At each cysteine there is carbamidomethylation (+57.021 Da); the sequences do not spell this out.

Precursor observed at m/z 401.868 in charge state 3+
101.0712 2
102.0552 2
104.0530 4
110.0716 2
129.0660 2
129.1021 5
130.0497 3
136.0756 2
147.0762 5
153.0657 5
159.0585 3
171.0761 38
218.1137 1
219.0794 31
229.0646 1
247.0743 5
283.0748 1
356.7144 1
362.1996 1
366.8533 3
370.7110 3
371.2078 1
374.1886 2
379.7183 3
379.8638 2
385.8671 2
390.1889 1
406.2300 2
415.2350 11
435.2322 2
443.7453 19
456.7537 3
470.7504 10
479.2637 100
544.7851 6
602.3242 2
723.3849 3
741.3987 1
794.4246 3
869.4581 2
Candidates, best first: {"DMAGARVREAQ": 0.99}
Modifications: none; Elemental formula: C47H82N18O17S; Bonds covered: 8 of 10; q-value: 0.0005; Protein's organism: Homo sapiens; Precursor neutral mass: 1202.582 Da; Cleavage: one end was not made by the enzyme; Stretches of unproven order: V7-E9
Fragment ions:
101.0712 2 imm. Q
102.0552 2 imm. E
104.0530 4 imm. M
110.0716 2 unassigned
129.0660 2 y_1-H2O
129.1021 5 unassigned
130.0497 3 y_1-NH3
136.0756 2 unassigned
147.0762 5 y_1
153.0657 5 unassigned
159.0585 3 unassigned
171.0761 38 unassigned
218.1137 1 y_2
219.0794 31 a_2
229.0646 1 b_2-H2O
247.0743 5 b_2
283.0748 1 unassigned
356.7144 1 unassigned
362.1996 1 unassigned
366.8533 3 unassigned
370.7110 3 y_6-H2O(2+)
371.2078 1 unassigned
374.1886 2 unassigned
379.7183 3 y_6(2+)
379.8638 2 unassigned
385.8671 2 unassigned
390.1889 1 unassigned
406.2300 2 y_7-H2O(2+)
415.2350 11 y_7(2+)
435.2322 2 y_8-NH3(2+)
443.7453 19 y_8(2+)
456.7537 3 unassigned
470.7504 10 y_9-NH3(2+)
479.2637 100 y_9(2+)
544.7851 6 y_10(2+)
602.3242 2 y_5
723.3849 3 unassigned
741.3987 1 y_6-NH3
794.4246 3 unassigned
869.4581 2 y_8-NH3

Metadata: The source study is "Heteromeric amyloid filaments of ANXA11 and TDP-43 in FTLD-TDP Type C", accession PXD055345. Sample source (organism): Homo sapiens. Sample details: material: prefrontal cortex, sarkosyl-insoluble filament extract; clinical group: FTLD-TDP type C; extract: sarkosyl-insoluble, chymotrypsin digest; fraction: 1. The peptides result from digestion with chymotrypsin. How were the spectra acquired? On Q Exactive Plus, using HCD.